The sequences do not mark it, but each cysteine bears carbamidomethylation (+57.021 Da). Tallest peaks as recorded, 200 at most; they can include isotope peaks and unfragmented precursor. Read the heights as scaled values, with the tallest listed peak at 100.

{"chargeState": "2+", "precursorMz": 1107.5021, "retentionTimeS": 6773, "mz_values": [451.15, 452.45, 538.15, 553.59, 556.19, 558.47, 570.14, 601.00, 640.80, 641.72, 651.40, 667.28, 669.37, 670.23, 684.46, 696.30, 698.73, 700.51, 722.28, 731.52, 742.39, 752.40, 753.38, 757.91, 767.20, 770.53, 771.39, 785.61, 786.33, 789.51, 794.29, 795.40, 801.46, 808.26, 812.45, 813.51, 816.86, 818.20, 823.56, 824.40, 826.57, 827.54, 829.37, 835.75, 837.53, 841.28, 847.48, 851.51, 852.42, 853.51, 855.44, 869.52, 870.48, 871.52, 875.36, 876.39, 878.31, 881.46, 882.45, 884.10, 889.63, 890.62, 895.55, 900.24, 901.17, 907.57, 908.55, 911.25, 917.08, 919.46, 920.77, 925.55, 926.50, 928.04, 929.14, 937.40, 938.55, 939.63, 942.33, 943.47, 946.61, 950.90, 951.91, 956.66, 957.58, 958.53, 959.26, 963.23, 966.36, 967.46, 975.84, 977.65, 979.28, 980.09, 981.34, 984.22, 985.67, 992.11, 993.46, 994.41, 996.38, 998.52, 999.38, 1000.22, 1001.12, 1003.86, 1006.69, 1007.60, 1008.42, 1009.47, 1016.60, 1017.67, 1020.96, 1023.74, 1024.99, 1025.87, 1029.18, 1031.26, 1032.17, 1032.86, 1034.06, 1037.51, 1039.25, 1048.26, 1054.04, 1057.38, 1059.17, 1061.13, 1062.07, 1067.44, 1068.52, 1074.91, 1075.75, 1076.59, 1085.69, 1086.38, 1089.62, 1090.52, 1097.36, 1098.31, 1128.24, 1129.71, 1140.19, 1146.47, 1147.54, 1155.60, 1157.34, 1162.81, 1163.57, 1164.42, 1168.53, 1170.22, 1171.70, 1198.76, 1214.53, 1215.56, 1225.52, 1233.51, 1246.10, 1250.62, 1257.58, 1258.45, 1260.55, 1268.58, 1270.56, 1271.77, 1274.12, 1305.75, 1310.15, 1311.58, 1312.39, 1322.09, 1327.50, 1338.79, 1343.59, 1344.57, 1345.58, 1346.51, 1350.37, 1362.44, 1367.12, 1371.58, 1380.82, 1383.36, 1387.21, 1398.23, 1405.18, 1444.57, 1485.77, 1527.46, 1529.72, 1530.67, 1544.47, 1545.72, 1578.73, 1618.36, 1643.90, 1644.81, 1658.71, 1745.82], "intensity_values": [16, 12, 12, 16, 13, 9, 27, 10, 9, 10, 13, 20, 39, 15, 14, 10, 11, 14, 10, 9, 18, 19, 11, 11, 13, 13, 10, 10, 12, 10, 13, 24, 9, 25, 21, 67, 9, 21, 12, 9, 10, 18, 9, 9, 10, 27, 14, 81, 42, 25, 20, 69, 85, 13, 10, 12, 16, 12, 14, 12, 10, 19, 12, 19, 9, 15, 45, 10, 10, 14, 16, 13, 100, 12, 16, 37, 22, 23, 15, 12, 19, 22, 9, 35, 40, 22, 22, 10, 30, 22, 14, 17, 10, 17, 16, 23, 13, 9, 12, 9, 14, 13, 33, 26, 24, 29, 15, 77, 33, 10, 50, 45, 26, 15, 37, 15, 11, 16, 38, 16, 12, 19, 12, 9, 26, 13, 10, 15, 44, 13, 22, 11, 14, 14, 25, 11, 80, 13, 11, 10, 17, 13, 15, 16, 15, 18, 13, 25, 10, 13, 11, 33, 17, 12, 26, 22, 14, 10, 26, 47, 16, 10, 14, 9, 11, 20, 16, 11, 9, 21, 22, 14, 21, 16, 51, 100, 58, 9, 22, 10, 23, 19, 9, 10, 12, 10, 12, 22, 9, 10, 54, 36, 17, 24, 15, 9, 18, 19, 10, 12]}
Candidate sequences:
  FAHSILTVSEEEWN[Deamidated]TGQTY via the M+1 peak (prob. 0.55)
  FAHSILTVSEEEWNTGQ[Deamidated]TY via the M+1 peak (prob. 0.25)
  none of these (prob. 0.20)
Identified fragments, taking the likeliest candidate:
1344.57 y11
870.48 y7
851.51 b8-H2O
869.52 b8
1345.58 y11 iso1
1529.72 b13
1343.59 b12
1016.60 b18++
852.42 b8-H2O iso1
669.37 b6
1530.67 b13 iso1
956.66 b9
999.38 y8
1000.22 y8 iso1
1085.69 b10
667.28 y6-NH3
752.40 b7-H2O
1257.58 y10
670.23 b6 iso1
770.53 b7
871.52 y7 iso1
651.40 b6-H2O
1745.82 b15
753.38 b7-H2O iso1
1258.45 y10 iso1

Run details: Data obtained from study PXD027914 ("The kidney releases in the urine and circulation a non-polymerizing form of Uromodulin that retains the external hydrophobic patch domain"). The sample comes from Homo sapiens. Sample details: method: Orbitrap Fusion Lumos, chymotrypsin digest, CID. Cleavage enzyme: chymotrypsin. Fragmentation by CID. MS2 resolution: low (0.5 m/z tolerance).